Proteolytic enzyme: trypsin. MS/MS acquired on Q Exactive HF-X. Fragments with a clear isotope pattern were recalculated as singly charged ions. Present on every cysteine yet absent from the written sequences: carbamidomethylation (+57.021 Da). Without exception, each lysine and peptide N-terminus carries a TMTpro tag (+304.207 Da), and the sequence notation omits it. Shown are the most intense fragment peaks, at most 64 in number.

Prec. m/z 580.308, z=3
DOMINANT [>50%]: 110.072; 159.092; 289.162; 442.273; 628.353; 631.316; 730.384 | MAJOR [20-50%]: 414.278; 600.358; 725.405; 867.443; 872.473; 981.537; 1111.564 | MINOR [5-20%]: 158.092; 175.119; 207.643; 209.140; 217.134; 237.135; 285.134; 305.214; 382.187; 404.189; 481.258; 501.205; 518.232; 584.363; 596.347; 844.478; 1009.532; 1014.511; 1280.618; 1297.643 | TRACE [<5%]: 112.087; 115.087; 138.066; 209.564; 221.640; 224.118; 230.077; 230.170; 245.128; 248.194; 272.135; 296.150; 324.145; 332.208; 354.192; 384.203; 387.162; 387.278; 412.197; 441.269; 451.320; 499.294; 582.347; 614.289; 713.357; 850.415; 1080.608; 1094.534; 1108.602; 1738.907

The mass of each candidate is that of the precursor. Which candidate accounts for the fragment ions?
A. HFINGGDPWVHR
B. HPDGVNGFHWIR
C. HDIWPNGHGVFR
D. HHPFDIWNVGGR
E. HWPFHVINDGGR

E: HWPFHVINDGGR.

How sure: 99%
Annotated peaks:
110.072 → immonium H
442.273 → b1
289.162 → y3
628.353 → b2
631.316 → y6
730.384 → y7
159.092 → immonium W
867.443 → y8
1111.564 → y10
725.405 → b3
872.473 → b4
981.537 → a5
414.278 → a1
600.358 → a2
1014.511 → y9
209.140 → internal HV-28
844.478 → a4
518.232 → y5
1009.532 → b5
217.134 → internal PF-28
237.135 → internal HV
175.119 → y1
158.092 → y1-17
382.187 → internal PFH
305.214 → cleaved tag
1297.643 → y11
501.205 → y5-17
285.134 → internal FH
481.258 → internal PFHV
1280.618 → y11-17
404.189 → y4
272.135 → y3-17
112.087 → immonium R-17
387.162 → y4-17
221.640 → b1(2+)
1080.608 → a6
384.203 → internal FHV
614.289 → y6-17
1094.534 → y10-17
850.415 → y8-17
230.077 → internal ND
713.357 → y7-17
1738.907 → parent
1108.602 → b6
245.128 → internal PF